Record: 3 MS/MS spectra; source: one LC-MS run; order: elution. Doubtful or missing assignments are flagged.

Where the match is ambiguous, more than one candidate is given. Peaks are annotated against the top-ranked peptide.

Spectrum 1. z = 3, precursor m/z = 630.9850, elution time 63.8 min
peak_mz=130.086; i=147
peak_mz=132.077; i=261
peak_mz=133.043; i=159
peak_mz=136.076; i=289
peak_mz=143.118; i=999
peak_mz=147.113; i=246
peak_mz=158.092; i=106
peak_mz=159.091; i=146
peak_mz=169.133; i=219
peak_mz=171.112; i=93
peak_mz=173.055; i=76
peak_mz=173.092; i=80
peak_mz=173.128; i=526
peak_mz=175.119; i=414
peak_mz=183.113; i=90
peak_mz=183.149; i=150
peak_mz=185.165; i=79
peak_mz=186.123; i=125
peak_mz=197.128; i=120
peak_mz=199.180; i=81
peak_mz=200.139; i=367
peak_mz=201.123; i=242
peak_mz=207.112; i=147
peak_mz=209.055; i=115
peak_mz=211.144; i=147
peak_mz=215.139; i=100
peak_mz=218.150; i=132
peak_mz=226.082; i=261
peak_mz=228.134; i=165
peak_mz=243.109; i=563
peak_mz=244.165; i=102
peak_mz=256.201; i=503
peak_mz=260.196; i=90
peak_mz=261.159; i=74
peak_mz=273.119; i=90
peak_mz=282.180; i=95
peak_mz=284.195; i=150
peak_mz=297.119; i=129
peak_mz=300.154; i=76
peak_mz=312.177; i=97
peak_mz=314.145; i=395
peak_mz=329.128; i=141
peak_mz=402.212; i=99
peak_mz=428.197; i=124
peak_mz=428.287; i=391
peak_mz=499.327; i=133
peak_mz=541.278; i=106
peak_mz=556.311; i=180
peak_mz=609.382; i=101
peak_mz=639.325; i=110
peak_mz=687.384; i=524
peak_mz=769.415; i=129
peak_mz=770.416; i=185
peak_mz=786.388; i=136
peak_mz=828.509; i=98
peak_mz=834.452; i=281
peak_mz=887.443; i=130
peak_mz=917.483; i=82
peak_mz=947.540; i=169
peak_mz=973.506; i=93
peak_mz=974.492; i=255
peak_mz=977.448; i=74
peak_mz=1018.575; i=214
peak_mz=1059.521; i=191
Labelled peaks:
m/z 130.086: y1-NH3
m/z 133.043: immonium C(cam)
m/z 143.118: a1
m/z 147.113: y1
m/z 171.112: b1
m/z 200.139: y2-H2O
m/z 201.123: y2-NH3
m/z 218.150: y2
m/z 256.201: a2
m/z 273.119: int. SNA
m/z 282.180: int. LAP
m/z 284.195: b2
m/z 428.287: y4
m/z 499.327: y5
m/z 556.311: b5
Plausible peptides:
* (+57.02)-IISNASC(+57.02)TTNC(+57.02)LAPLAK	40%
* anything else	60%

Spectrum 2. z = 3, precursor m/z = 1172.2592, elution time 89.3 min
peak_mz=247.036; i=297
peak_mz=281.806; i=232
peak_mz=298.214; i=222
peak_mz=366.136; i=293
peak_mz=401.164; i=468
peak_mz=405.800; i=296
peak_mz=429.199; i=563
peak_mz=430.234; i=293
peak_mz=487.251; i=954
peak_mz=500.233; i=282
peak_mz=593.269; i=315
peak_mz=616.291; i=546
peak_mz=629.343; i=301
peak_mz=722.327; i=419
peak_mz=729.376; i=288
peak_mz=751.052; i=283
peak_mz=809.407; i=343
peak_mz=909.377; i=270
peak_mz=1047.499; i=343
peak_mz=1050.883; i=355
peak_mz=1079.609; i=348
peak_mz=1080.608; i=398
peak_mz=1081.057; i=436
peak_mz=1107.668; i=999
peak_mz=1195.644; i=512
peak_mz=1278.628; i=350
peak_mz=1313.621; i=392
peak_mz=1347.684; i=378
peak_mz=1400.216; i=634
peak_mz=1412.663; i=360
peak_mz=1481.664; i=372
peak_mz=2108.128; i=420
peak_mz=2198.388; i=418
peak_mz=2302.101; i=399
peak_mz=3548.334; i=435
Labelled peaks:
m/z 401.164: b4
m/z 429.199: int. VDVD
m/z 430.234: y4
m/z 487.251: y5
m/z 500.233: b5
m/z 616.291: y6
m/z 729.376: y7
m/z 1278.628: y25-NH3++
m/z 1313.621: y13
m/z 1412.663: y14
Plausible peptides:
* GEVDVDVPKLEGDLKGPHVDVSGPDIDIEGPEGK picked at isotope +3	60%
* anything else	40%

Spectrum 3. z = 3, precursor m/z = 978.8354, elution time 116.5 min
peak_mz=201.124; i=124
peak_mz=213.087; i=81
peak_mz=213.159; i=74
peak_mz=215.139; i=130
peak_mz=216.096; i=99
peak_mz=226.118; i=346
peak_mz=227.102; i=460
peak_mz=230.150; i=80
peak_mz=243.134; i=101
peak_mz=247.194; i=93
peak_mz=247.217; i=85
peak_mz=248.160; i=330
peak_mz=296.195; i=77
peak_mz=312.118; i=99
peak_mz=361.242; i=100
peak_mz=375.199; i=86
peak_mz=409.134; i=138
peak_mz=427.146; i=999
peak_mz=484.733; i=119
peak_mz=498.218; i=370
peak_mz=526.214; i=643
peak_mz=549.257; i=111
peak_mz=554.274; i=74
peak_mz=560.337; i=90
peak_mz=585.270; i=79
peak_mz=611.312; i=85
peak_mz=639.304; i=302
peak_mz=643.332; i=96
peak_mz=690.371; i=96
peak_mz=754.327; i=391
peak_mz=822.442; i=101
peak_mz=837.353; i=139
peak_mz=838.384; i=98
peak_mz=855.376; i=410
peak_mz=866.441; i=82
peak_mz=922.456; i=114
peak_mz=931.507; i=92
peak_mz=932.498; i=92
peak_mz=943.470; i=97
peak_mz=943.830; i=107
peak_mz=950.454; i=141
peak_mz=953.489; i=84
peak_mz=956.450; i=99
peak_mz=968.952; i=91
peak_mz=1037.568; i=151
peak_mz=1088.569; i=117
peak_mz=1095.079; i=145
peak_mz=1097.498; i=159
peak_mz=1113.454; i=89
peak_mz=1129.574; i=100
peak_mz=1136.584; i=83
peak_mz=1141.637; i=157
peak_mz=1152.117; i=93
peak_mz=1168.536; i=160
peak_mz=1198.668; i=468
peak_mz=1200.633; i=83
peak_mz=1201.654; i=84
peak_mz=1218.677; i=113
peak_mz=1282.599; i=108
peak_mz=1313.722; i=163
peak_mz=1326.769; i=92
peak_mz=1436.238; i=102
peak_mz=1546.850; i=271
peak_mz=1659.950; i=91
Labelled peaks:
m/z 230.150: y2-H2O
m/z 248.160: y2
m/z 361.242: y3
m/z 560.337: y5
m/z 931.507: y8
m/z 1037.568: y19++
m/z 1095.079: y20++
m/z 1141.637: y10
m/z 1198.668: y11
m/z 1326.769: y12
m/z 1546.850: y14
m/z 1659.950: y15
Plausible peptides:
* TMEGDVLDTLEALGYKGPLLEEQALTK	90%
Theoretical neutral mass: 2933.4944 Da
Protein's organism: Homo sapiens
Termini: one end was not made by the enzyme

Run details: Species of origin: Homo sapiens. The study examines how stable lentiviral overexpression of HDAC5 changes the proteome of four urothelial carcinoma cell lines (RT112, VM-Cub-1, SW1710, UM-UC-3), each compared with its vector-only control. A benign immortalized urothelial cell line (HBLAK) with vector only was included as a non-cancerous reference. Sample details: strain: VM-CUB-1; material: cultured cells; genotype: HDAC5 overexpression (lentiviral); health: urothelial carcinoma; medium: DMEM GlutaMAX with 10% fetal calf serum. Cleavage enzyme: trypsin. Spectra were recorded on Q Exactive using HCD fragmentation.